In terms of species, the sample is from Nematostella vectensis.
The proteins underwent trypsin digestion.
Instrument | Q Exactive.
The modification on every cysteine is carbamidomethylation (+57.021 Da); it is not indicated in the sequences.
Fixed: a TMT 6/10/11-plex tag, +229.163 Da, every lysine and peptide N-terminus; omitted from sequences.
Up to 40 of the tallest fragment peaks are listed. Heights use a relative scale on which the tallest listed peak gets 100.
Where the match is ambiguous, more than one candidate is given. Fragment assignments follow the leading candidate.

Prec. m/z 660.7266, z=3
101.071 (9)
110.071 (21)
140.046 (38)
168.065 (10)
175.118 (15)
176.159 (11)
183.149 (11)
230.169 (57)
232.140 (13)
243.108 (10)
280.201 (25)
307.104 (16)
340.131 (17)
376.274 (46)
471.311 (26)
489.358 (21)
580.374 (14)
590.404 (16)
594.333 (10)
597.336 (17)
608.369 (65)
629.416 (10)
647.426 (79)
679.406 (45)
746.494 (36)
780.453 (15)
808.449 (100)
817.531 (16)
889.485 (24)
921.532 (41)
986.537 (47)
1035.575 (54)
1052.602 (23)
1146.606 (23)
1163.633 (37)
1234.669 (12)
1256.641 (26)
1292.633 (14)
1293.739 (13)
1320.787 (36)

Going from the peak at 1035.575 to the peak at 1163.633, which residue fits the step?
The residue matching the gap of 128.058 is glutamine (Q), residue mass 128.059.

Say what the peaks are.
376.274 (y1 +K), 489.358 (y2 +L), 590.404 (y3 +T), 647.426 (y4 +G), 746.494 (y5 +V), 817.531 (y6 +A), 471.311 (b2 +LQ), 608.369 (b3 +H), 679.406 (b4 +A), 808.449 (b5 +E), 921.532 (b6 +L), 1035.575 (b7 +N), 1163.633 (b8 +Q), 1234.669 (b9 +A), 629.416 (y4-H2O), 1146.606 (b8-NH3), 580.374 (a3), 780.453 (a5), 243.108 (int. NQ), 101.071 (Imm-Q), 110.071 (Imm-H), 230.169 (intact tag)

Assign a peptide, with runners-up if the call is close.
LQHAELNQAVGTLK (99%)

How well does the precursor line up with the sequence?
We calculate m/z 660.7263, so the error is +0.5 ppm.

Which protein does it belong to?
Nuclear receptor coactivator 4 N-terminal domain-containing protein (NEMVEDRAFT_v1g239926, A7RQ97), residues 81 to 94.

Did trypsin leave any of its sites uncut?
Zero.